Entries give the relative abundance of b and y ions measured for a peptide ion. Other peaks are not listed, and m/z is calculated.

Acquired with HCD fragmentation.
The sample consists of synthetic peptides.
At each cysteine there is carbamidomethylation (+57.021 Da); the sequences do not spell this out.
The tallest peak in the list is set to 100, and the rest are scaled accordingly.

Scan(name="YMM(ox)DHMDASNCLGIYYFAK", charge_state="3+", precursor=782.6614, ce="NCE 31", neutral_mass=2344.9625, mz=[147.1128, 218.1499, 295.1111, 365.2183, 528.2817, 606.7095, 686.7249, 691.3450, 804.4291, 861.4505, 974.5346, 1011.3369, 1098.3689, 1134.5652, 1212.4119, 1248.6082], ab=[30, 15, 7, 31, 24, 5, 13, 48, 17, 100, 27, 13, 6, 12, 12, 5], ion=["y1", "y2", "b2", "y3", "y4", "b10^2", "b11^2", "y5", "y6", "y7", "y8", "b8", "b9", "y9", "b10", "y10"])

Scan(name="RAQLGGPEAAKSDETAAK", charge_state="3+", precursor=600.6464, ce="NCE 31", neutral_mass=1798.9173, mz=[145.0972, 147.1128, 218.1499, 228.1455, 235.1477, 263.6584, 289.1870, 292.1692, 340.6956, 356.2041, 390.2347, 405.2169, 425.2193, 440.7354, 460.7378, 469.2881, 476.2540, 496.2564, 519.2773, 526.3096, 540.3015, 583.3311, 583.8174, 609.3041, 634.3043, 637.8148, 641.3309, 666.3255, 680.3839, 705.8522, 721.3363, 722.8676, 756.3761, 791.8947, 809.4265, 822.4154, 827.4132, 849.4312, 880.4636, 920.4683, 951.5007, 991.5055, 1079.5956, 1120.5481, 1217.6008], ab=[1, 44, 36, 2, 1, 5, 13, 9, 10, 14, 18, 39, 35, 22, 20, 20, 3, 35, 16, 21, 2, 100, 13, 14, 17, 6, 25, 5, 1, 16, 97, 2, 12, 14, 62, 3, 13, 38, 36, 25, 58, 12, 3, 4, 1], ion=["y3^2", "y1", "y2", "b2", "b4^2", "b5^2", "y3", "b6^2", "b7^2", "b3", "y4", "b8^2", "y8^2", "b9^2", "y9^2", "b4", "b10^2", "y10^2", "y5", "b5", "b11^2", "b6", "b12^2", "y12^2", "y6", "y13^2", "b13^2", "y14^2", "b7", "b14^2", "y7", "y15^2", "b15^2", "b16^2", "b8", "y17^2", "b17^2", "y8", "b9", "y9", "b10", "y10", "b11", "y11", "y12"])

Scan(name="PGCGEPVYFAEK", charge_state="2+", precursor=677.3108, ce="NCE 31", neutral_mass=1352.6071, mz=[147.1128, 155.0815, 276.1554, 315.1122, 347.1925, 372.1336, 427.2263, 494.2609, 501.1762, 657.3243, 697.2974, 756.3926, 853.4454, 982.4880, 1039.5095, 1199.5402, 1256.5616], ab=[69, 54, 13, 45, 24, 13, 5, 32, 65, 43, 23, 17, 100, 11, 32, 22, 44], ion=["y1", "b2", "y2", "b3", "y3", "b4", "y7^2", "y4", "b5", "y5", "b7", "y6", "y7", "y8", "y9", "y10", "y11"])

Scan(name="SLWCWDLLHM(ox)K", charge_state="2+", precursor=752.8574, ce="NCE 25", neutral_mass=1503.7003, mz=[147.1128, 201.1234, 294.1482, 387.2027, 431.2071, 544.2912, 547.2333, 559.7597, 652.7994, 657.3752, 709.3414, 733.3126, 772.4022, 848.3396, 958.4815, 961.4236, 1074.5077, 1118.5122, 1211.5667, 1304.5914, 1358.6021], ab=[3, 9, 17, 12, 20, 9, 9, 10, 100, 10, 5, 3, 17, 5, 29, 4, 4, 35, 9, 11, 3], ion=["y1", "b2", "y2", "b3", "y3", "y4", "b4", "y8^2", "y9^2", "y5", "y10^2", "b5", "y6", "b6", "y7", "b7", "b8", "y8", "b9", "y9", "b10"])